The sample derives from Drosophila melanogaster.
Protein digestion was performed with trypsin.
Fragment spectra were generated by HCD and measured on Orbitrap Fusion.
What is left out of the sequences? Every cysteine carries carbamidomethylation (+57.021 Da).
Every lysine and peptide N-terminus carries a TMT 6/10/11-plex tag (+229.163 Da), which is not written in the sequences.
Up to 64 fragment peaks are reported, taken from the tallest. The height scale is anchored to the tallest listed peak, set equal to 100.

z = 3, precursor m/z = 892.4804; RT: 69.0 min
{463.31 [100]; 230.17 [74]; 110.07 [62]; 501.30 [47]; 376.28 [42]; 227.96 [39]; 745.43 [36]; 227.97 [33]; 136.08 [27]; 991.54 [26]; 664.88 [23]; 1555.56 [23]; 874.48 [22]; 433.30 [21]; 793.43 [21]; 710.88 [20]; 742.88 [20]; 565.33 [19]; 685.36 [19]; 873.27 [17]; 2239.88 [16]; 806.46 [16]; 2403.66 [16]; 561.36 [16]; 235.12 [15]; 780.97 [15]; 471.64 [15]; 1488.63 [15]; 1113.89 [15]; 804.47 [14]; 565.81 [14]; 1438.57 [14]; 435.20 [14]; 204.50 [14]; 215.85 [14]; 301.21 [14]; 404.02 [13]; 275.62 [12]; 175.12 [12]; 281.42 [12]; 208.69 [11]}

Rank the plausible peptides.
ADKLDQAQQEVDEWQGK [99%]

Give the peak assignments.
tag ion = 230.17, b1 = 301.21, y1 = 376.28, y2 = 433.30, b5++ = 501.30, y3 = 561.36, b6++ = 565.33, b8++ = 664.88, b10++ = 793.43

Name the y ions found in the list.
y1, y2 and y3.

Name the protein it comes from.
RE32163p (Snx1, Q8MS29), residues 379 to 395.